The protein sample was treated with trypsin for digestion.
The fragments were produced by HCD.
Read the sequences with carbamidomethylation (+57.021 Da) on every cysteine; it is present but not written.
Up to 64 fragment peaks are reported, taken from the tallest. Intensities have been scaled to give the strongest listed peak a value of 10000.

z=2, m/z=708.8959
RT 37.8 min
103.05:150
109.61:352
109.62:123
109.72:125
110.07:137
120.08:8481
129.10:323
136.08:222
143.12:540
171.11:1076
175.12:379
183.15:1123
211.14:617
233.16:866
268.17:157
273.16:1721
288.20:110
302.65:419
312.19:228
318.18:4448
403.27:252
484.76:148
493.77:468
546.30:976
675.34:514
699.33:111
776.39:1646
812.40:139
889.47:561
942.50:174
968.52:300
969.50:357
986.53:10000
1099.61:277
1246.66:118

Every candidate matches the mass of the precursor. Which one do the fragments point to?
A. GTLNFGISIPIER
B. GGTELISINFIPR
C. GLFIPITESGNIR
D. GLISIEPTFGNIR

Selected: C, GLFIPITESGNIR.

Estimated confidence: 0.99
Ions assigned: {"y9": 986.53, "immonium F": 120.08, "b3": 318.18, "y7": 776.39, "IP-CO internal": 183.15, "b2": 171.11, "y5": 546.30, "IP internal": 211.14, "y8": 889.47, "a2": 143.12, "y6": 675.34, "y9 2+": 493.77, "y1": 175.12, "y9-NH3": 969.50, "y9-H2O": 968.52, "y10": 1099.61, "PIT internal": 312.19, "y9-H2O 2+": 484.76, "y2": 288.20}